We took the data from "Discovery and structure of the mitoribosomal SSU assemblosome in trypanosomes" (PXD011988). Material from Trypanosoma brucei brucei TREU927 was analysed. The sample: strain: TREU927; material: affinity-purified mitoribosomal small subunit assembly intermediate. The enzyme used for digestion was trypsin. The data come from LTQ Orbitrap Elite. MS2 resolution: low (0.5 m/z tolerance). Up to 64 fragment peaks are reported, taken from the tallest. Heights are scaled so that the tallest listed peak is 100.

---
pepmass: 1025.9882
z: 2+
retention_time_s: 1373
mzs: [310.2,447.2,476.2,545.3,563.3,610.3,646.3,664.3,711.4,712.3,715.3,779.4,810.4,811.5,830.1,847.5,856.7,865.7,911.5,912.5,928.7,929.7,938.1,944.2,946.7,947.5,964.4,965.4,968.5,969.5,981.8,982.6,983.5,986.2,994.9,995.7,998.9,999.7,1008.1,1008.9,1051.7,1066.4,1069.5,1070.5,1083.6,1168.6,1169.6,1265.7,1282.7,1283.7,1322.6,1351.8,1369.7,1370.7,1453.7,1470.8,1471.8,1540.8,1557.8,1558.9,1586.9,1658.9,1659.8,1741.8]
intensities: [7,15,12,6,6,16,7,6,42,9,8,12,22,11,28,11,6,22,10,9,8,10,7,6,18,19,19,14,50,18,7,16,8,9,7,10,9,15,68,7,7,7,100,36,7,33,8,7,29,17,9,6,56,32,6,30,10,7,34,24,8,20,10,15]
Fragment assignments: 310.2 (y2 +YK), 447.2 (y3 +H), 610.3 (y4 +Y), 711.4 (y5 +T), 810.4 (y6 +V), 911.5 (y7 +T), 968.5 (y8 +G), 1069.5 (y9 +T), 1168.6 (y10 +V), 1282.7 (y11 +N), 1369.7 (y12 +S), 1470.8 (y13 +T), 1557.8 (y14 +S), 779.4 (y14++), 1658.9 (y15 +T), 830.1 (y15++), 865.7 (y16++ +A), 982.6 (b10), 1083.6 (b11 +T), 1741.8 (b17), 1051.7 (y9-H2O), 1265.7 (y11-NH3), 1351.8 (y12-H2O), 1453.7 (y13-NH3), 1540.8 (y14-NH3), 856.7 (y16-H2O++), 938.1 (y17-H2O++), 476.2 (b5-H2O), 563.3 (b6-H2O), 664.3 (b7-H2O), 964.4 (b10-H2O), 1066.4 (b11-NH3), 1322.6 (b14-H2O), 1586.9 (b16-H2O), 712.3 (y5 isotope), 811.5 (y6 isotope), 965.4 (b10-H2O isotope), 969.5 (y8 isotope), 983.5 (b10 isotope), 1070.5 (y9 isotope), 1169.6 (y10 isotope), 1283.7 (y11 isotope), 1370.7 (y12 isotope), 1471.8 (y13 isotope), 1558.9 (y14 isotope), 1659.8 (y15 isotope)
Peptide matches:
* GTYATSTSNVTGTVTYHYK, high, 99%
Mods: none | Chemical formula: C90H135N23O32 | Monoisotopic mass: 2049.9643 Da | Precursor mass error: -1.2 ppm | Backbone bonds with an ion: 15 of 18 | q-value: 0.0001 | Taxon: Trypanosoma brucei | Neutral mass: 2049.962 Da | Residues whose order the peaks leave open: G1-Y3, Y18-K19